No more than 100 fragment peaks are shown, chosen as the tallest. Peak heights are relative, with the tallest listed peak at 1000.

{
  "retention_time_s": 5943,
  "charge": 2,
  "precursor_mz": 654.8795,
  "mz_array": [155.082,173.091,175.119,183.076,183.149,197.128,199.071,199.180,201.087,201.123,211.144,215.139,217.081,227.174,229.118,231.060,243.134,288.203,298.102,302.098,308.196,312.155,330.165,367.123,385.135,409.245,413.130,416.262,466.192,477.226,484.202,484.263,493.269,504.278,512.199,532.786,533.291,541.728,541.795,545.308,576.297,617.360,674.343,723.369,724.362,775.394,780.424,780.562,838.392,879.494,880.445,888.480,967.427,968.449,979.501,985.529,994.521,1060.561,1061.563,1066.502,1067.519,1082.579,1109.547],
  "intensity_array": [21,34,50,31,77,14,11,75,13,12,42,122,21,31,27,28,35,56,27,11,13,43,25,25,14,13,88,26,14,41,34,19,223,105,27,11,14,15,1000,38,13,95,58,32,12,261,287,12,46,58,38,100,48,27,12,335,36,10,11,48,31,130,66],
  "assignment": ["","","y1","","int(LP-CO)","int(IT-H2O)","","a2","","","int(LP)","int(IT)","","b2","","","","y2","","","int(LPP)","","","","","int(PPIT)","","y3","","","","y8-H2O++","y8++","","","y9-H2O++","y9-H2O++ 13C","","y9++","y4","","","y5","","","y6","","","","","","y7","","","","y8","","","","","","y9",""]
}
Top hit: LLPPITEEQIR
Confidence: secure
Modified residues: none; Molecular formula: C59H101N15O18; Calculated mass: 1307.7449 Da; Bond coverage: 9 of 10; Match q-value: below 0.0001; Protein: Corrinoid adenosyltransferase (B9G79_10860, A0A1Z3N985); Organism: Bdellovibrio bacteriovorus; Neutral mass: 1307.744 Da; Order not shown by the fragments: none
Probable second peptide in the scan: EIVEDFVNESK [z=2] - b2 243.134, y4 477.226, y5 576.297, y6 723.369, y7 838.392, y9 1066.502

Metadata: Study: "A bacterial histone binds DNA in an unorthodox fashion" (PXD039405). Recorded for this sample: organism: Bdellovibrio bacteriovorus; material: cells; extract: whole cell extract; method: Q Exactive, HCD, 120 min gradient. Digest: trypsin. The peptide ions were fragmented by HCD.